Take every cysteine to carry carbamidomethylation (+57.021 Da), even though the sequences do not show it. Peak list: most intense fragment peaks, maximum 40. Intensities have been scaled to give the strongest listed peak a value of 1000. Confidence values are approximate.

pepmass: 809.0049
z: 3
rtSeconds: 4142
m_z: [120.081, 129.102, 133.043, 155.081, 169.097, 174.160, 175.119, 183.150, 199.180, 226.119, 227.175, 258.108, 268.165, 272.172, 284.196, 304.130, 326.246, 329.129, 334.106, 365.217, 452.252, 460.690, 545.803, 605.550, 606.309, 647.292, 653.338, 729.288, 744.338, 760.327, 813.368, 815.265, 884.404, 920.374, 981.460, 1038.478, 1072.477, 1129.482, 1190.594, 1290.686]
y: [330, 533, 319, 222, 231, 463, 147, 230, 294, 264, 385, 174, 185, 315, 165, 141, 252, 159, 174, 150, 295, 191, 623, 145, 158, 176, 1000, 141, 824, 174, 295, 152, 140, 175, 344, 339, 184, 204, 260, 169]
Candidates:
  SSFCGEM[Oxidation]P[Oxidation]ASPLGPACPSAGCPR, probability 20%
  SSFCGEM[Oxidation]PASP[Oxidation]LGPACPSAGCPR, probability 20%
The peaks do not settle the modification site.
Peak assignments, taking the likeliest candidate: 175.119 -> y(1); 272.172 -> y(2); 647.292 -> y(6); 744.338 -> y(7); 1072.477 -> y(10); 1129.482 -> y(11); 815.265 -> b(7); 304.130 -> b(3)-H2O; 226.119 -> GPA internal; 268.165 -> PLG internal; 329.129 -> PAC internal; 334.106 -> GEM[Oxidation] internal; 365.217 -> PLGP internal; 120.081 -> immonium F; 133.043 -> immonium C(cam)

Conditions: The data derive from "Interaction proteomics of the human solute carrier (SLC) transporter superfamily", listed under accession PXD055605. Species: Homo sapiens. Affinity purification–mass spectrometry map of protein interactors for about 400 human solute carrier transporters, each expressed as a doxycycline-inducible strep-HA-tagged bait in HEK 293 cells. This subset holds two biological replicate pulldowns of a single bait, SLC15A3. Recorded for this sample: strain: HEK 293 Jump In T-REx; material: cells; genotype: overexpression of strep-HA-tagged SLC15A3; treatment: doxycycline induction; dose: 1 µg/mL doxycycline; time: 24 h induction; medium: high-glucose DMEM with 10% FBS; extract: StrepTactin affinity purification. The digest was prepared with trypsin. MS2 spectra: HCD, acquired on Q Exactive.